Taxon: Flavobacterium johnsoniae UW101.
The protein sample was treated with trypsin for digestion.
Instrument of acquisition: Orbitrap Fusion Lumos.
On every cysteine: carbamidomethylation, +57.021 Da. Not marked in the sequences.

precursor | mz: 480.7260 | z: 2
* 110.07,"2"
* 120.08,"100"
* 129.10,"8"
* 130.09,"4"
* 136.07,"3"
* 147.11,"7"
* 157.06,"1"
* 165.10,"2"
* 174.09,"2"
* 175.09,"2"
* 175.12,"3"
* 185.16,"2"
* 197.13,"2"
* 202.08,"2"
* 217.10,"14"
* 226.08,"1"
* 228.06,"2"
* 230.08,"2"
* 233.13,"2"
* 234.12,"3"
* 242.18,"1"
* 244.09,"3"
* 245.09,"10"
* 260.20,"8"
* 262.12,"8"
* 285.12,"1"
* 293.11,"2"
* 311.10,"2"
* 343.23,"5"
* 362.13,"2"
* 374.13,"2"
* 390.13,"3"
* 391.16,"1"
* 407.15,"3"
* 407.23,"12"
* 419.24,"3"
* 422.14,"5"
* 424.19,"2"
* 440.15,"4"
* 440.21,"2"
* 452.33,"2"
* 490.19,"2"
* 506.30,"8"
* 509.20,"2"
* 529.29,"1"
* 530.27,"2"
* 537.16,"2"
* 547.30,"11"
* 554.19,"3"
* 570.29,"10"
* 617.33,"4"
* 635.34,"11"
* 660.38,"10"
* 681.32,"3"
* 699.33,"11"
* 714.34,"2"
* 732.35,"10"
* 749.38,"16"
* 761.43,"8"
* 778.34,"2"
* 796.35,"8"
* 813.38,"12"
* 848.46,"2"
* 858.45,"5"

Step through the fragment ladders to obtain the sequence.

The precursor ion (m/z 480.7260, charge 2+) has a neutral mass of 959.437 Da.

y ions read from the C-terminal end; the starting point is water plus a proton (19.018):
y1 147.11: +128.09 = K
y2 260.20: +113.09 = L/I
y3 407.23: +147.03 = M(+15.99)
y4 570.29: +163.06 = Y
y5 699.33: +129.04 = E
y6 813.38: +114.05 = N
Remaining mass between the last y ion and MH+: 147.06 = F

Here is the b series, read from the N-terminus and starting from a proton (1.007):
b2 262.12: +261.11 = a gap that may be F + N (this step gives no order)
b3 391.16: +129.04 = E

The peptide matched here is FNEYM(+15.99)LK; its mass is calculated as 959.442 Da. The ladders do not distinguish L from I.

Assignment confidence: very high
Identified fragments: 120.08 immonium F, 129.10 y1-H2O, 130.09 y1-NH3, 136.07 immonium Y, 147.11 y1, 226.08 NE-H2O internal, 234.12 a2, 242.18 y2-H2O, 244.09 NE internal, 245.09 b2-NH3, 260.20 y2, 262.12 b2, 293.11 EY internal, 311.10 YM(+15.99) internal, 343.23 y3-CH4SO, 374.13 b3-NH3, 391.16 b3, 407.15 NEY internal, 407.23 y3, 422.14 EYM(+15.99)-H2O internal, 424.19 YM(+15.99)L internal, 440.15 EYM(+15.99) internal, 506.30 y4-CH4SO, 554.19 NEYM(+15.99) internal, 570.29 y4, 635.34 y5-CH4SO, 681.32 y5-H2O, 699.33 y5, 749.38 y6-CH4SO, 796.35 y6-NH3, 813.38 y6